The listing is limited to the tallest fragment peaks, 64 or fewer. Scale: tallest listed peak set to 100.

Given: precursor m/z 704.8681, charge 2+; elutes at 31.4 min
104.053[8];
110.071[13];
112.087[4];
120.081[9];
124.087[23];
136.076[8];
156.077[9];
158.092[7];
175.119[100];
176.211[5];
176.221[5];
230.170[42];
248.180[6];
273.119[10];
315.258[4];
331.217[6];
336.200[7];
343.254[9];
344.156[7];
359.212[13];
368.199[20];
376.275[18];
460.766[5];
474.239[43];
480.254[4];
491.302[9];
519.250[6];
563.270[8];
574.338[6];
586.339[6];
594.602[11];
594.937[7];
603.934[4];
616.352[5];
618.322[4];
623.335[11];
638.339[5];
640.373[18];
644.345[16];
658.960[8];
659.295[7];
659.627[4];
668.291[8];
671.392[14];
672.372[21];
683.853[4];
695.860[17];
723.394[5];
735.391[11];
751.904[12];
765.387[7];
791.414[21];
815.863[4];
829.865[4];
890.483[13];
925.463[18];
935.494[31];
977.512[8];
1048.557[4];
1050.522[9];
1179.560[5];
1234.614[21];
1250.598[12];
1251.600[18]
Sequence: [TMT6plex]-EDGLFVSAADR
Probability: 99%
PTMs: a TMT 6/10/11-plex tag on the N-terminus; Chemical formula: C58[13C]4H98N15[15N]O21; Calculated mass: 1407.7197 Da; Bonds covered: 8 of 10; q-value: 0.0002; Organism: Oceanidesulfovibrio marinus
Fragment annotation:
112.087: imm. R-NH3
120.081: imm. F
158.092: y1-NH3
175.119: y1
230.170: intact tag
273.119: y2-NH3
331.217: a1
344.156: y3-NH3
359.212: b1
474.239: b2
519.250: y5
616.352: a4
618.322: y6
644.345: b4
695.860: precursor-H2O²⁺
765.387: y7
791.414: b5
890.483: b6
935.494: y9
977.512: b7
1048.557: b8
1050.522: y10
1234.614: b10

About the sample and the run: The specimen is from Oceanidesulfovibrio marinus. The sample: run type: fraction series; strain: CS1; material: cells. Proteolysis was carried out with trypsin. Instrument used: Q Exactive Plus. Fragmentation used: HCD.